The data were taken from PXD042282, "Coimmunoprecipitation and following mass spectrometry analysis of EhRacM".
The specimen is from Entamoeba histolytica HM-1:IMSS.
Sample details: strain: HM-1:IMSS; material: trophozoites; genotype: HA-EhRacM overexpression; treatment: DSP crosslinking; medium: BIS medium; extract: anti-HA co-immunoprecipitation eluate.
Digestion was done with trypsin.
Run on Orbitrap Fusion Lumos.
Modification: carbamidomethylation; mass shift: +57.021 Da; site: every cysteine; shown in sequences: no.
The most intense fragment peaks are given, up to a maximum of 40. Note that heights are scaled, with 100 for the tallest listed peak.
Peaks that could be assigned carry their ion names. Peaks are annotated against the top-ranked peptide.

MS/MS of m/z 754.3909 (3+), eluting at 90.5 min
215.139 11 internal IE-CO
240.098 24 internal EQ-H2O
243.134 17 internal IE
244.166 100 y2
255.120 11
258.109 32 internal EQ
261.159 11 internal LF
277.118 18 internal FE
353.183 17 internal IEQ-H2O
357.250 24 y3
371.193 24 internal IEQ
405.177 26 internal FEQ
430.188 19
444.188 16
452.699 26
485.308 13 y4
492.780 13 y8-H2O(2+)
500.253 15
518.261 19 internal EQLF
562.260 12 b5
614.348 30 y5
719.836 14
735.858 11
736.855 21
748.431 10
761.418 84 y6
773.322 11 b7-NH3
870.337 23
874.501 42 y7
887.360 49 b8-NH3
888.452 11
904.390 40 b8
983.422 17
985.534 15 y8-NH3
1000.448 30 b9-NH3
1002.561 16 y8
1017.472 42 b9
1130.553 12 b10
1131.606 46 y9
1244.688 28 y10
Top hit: VGQNYNNNIIEQLFEQLPK (confidence 0.99)
Mods: none; Theoretical neutral mass: 2260.1488 Da; Mass error: +0.9 ppm; Share of listed intensity explained: 81%; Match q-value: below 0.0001